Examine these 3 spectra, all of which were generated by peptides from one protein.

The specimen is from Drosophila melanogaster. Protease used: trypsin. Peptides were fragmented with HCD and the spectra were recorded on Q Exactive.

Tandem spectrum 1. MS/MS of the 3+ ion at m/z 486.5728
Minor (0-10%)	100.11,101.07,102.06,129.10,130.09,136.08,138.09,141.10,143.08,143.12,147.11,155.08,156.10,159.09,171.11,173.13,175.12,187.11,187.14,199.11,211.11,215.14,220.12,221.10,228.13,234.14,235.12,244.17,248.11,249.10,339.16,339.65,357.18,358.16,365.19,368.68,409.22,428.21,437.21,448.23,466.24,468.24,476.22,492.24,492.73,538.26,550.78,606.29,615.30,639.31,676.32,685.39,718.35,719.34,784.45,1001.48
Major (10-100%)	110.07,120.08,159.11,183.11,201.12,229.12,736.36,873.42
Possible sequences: {"DLEVQHPTESFR": "99%"}
Identified fragments: 175.12 = y1; 409.22 = y3; 538.26 = y4; 639.31 = y5; 736.36 = y6; 368.68 = y6^2; 873.42 = y7; 437.21 = y7^2; 1001.48 = y8; 550.78 = y9^2; 615.30 = y10^2; 448.23 = y11^3; 229.12 = b2; 358.16 = b3; 718.35 = y6-H2O; 719.34 = y6-NH3; 428.21 = y7-H2O^2; 492.24 = y8-H2O^2; 492.73 = y8-NH3^2; 606.29 = y10-H2O^2; 211.11 = b2-H2O; 201.12 = a2; 171.11 = int PT-CO; 199.11 = int PT; 228.13 = int VQ; 235.12 = int HP; 339.16 = int EVQ-H2O; 357.18 = int EVQ; 365.19 = int VQH; 101.07 = immonium Q; 102.06 = immonium E; 110.07 = immonium H; 120.08 = immonium F

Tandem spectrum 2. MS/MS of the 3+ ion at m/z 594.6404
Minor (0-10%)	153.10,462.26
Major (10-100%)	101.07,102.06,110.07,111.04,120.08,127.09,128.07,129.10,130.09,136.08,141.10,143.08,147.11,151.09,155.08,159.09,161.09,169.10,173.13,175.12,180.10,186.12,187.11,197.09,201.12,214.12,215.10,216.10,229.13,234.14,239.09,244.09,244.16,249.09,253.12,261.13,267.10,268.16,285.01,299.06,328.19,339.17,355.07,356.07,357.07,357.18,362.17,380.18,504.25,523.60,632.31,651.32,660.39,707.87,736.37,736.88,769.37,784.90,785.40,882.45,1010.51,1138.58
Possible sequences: {"NVPGLYQQLHQNQSR": "99%"}
Identified fragments: 175.12 = y1; 504.25 = y4; 632.31 = y5; 769.37 = y6; 882.45 = y7; 1010.51 = y8; 1138.58 = y9; 651.32 = y10^2; 707.87 = y11^2; 736.37 = y12^2; 784.90 = y13^2; 523.60 = y13^3; 214.12 = b2; 197.09 = b2-NH3; 186.12 = a2; 268.16 = int PGL; 101.07 = immonium Q; 110.07 = immonium H; 136.08 = immonium Y; 736.88 = y12^2 iso1; 785.40 = y13^2 iso1

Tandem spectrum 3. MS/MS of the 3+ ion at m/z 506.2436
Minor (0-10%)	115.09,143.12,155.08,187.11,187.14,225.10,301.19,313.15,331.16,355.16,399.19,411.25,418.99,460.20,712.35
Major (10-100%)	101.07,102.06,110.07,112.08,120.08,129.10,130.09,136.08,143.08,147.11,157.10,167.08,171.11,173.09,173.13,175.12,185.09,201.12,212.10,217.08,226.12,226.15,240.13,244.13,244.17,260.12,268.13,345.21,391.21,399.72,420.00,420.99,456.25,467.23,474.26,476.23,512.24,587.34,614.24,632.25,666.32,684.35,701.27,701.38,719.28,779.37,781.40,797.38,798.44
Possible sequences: {"DKSEGDSPNIETPK": "99%"}
Identified fragments: 147.11 = y1; 244.17 = y2; 345.21 = y3; 474.26 = y4; 587.34 = y5; 701.38 = y6; 798.44 = y7; 399.72 = y7^2; 244.13 = b2; 331.16 = b3; 460.20 = b4; 632.25 = b6; 719.28 = b7; 129.10 = y1-H2O; 130.09 = y1-NH3; 226.15 = y2-H2O; 456.25 = y4-H2O; 684.35 = y6-NH3; 781.40 = y7-NH3; 391.21 = y7-NH3^2; 226.12 = b2-H2O; 313.15 = b3-H2O; 614.24 = b6-H2O; 701.27 = b7-H2O; 102.06 = immonium E

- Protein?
  Smallminded, isoform A (smid, Q9VS62).

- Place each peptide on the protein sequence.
  NVPGLYQQLHQNQSR (217-231), DLEVQHPTESFR (240-251), DKSEGDSPNIETPK (538-551).

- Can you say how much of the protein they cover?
  4%, that is 41 of 944 residues.